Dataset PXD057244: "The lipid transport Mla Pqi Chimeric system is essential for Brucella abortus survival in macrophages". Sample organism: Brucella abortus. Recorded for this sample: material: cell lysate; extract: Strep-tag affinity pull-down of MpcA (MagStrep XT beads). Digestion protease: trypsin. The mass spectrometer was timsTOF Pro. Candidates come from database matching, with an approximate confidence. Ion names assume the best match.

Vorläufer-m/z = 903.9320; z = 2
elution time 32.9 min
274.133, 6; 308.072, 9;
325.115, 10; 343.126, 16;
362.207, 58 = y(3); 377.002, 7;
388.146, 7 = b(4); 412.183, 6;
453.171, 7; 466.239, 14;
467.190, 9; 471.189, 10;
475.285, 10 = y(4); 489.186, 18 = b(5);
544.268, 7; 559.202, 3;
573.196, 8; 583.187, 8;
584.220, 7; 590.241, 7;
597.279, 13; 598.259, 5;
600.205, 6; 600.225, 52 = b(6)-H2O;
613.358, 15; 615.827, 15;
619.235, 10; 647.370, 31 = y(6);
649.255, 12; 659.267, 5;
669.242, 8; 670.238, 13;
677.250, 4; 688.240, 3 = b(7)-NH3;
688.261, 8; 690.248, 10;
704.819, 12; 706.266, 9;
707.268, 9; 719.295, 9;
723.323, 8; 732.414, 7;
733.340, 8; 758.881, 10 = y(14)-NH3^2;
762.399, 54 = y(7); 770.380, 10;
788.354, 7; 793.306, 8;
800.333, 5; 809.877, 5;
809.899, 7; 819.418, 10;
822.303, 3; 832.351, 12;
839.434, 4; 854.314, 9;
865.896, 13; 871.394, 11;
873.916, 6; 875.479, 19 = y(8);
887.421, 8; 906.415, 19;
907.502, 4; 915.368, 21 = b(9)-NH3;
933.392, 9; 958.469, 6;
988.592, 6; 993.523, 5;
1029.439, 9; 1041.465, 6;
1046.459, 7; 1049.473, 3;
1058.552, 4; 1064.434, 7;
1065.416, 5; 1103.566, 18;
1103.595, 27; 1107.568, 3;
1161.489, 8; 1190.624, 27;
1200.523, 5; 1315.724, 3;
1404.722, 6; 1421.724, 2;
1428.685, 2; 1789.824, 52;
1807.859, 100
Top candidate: GDTNTESNLIDTAITNK
Match confidence: probable, 90%
Elemental formula: C73H123N21O32; Error: -8.2 ppm; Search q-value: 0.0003; Source protein: RbsB-2, ribose ABC transporter, periplasmic D-ribose-binding protein (rbsB-2, Q578Y0); Location: 66-82; Protein's organism: Brucella abortus; Order not shown by the fragments: G1-N4, E6-L9, T12-A13, T15-K17